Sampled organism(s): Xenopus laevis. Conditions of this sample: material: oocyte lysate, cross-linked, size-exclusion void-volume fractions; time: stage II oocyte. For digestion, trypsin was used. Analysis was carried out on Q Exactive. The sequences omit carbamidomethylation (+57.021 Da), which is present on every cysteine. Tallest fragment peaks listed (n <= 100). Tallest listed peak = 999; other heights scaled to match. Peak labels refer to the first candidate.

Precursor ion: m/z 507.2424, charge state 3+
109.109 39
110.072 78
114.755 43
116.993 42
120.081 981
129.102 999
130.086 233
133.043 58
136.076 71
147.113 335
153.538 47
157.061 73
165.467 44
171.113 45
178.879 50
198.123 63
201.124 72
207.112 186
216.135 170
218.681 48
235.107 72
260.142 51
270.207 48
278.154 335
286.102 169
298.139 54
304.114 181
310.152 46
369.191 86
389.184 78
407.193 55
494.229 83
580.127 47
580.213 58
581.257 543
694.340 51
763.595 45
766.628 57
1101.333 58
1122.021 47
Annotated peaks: 147.113 -> y1 +K, 278.154 -> y2 +M, 407.193 -> y3 +E, 494.229 -> y4 +S, 581.257 -> y5 +S, 694.340 -> y6 +I, 216.135 -> b2 +SK, 129.102 -> y1-H2O, 130.086 -> y1-NH3, 260.142 -> y2-H2O, 389.184 -> y3-H2O, 198.123 -> b2-H2O, 201.124 -> int(IS), 207.112 -> int(SF-CO), 235.107 -> int(SF), 286.102 -> int(SSE-H2O), 304.114 -> int(SSE), 120.081 -> imm. F
Shortlist:
#1 SKSFFDNISSEMK [99%]
Elemental formula: C66H102N16O23S
Precursor error: +1.9 ppm
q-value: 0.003
Order not fixed by the main ion series: S1-K2, S3-N7